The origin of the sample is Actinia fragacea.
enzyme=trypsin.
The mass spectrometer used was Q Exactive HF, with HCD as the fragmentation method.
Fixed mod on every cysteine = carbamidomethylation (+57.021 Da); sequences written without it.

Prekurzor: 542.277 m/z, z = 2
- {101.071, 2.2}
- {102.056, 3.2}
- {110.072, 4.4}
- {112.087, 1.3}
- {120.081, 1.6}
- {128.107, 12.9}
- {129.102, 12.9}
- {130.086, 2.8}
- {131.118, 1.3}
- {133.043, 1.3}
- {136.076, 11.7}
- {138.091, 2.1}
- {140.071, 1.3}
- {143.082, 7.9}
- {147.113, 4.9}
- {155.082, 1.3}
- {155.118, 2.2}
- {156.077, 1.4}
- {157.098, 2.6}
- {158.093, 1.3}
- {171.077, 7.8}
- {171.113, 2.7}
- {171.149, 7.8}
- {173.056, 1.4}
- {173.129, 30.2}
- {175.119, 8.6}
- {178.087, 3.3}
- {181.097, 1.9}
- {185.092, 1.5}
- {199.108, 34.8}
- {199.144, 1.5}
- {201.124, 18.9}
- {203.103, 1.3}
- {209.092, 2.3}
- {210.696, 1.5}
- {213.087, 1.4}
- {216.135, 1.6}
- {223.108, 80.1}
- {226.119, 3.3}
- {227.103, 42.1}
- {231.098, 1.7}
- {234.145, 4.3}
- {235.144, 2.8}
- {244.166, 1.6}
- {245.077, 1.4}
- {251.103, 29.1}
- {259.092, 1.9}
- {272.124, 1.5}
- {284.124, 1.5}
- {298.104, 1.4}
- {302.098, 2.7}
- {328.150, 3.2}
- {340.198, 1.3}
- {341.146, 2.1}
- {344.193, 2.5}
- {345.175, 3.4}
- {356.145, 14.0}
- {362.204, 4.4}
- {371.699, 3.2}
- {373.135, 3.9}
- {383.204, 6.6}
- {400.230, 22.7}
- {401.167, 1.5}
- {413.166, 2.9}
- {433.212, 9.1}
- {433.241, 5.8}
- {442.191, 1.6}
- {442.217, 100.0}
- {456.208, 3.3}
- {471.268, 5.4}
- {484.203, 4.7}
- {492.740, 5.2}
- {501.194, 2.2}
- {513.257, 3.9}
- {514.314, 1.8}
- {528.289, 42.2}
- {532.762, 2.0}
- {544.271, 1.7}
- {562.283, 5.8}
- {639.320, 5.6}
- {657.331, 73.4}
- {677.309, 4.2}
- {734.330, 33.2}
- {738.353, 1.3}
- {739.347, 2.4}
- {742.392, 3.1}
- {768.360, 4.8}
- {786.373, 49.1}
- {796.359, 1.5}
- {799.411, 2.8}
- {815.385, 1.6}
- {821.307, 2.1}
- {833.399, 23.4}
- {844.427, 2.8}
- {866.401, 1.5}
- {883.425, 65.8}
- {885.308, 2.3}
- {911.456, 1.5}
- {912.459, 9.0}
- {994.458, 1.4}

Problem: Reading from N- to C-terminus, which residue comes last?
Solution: R, that is, arginine.

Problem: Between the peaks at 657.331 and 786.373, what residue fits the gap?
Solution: The spacing of 129.042 matches glutamate (E), whose residue mass is 129.043.

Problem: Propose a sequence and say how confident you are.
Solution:
1) VTPEEGAPQR: secure, 99%

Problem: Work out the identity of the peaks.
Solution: 442.217: y(8)^2, 657.331: y(6), 883.425: y(8), 786.373: y(7), 528.289: y(5), 227.103: PE internal, 199.108: TP internal, 173.129: a(2), 400.230: y(3), 201.124: b(2), 356.145: PEE internal, 433.212: y(8)-H2O^2, 175.119: y(1), 383.204: y(3)-NH3, 639.320: y(6)-H2O, 471.268: y(4), 492.740: y(9)^2, 768.360: y(7)-H2O, 484.203: PEEGA internal, 226.119: PQ internal, 102.056: imm E, 328.150: TPE internal, 413.166: PEEG internal, 171.113: TP-CO internal, 209.092: PE-H2O internal, 101.071: imm Q, 181.097: TP-H2O internal, 259.092: EE internal, 231.098: EE-CO internal, 866.401: y(8)-NH3, 158.093: y(1)-NH3, 112.087: imm R-NH3